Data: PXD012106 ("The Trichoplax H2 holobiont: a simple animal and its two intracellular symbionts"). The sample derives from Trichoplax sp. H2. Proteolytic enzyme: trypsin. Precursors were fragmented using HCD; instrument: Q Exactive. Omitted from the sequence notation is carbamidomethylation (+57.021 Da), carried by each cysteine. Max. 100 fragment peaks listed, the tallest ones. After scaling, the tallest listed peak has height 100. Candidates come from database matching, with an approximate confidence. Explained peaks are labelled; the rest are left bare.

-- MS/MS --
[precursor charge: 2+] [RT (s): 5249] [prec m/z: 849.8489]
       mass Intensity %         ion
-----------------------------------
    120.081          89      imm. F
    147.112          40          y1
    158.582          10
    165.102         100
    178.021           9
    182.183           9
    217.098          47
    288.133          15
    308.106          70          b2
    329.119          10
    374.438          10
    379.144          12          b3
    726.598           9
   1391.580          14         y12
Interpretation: FCANSNTTM(ox)CSYVK
Est. probability: 0.60
Not ruled out: anything else, probability 0.40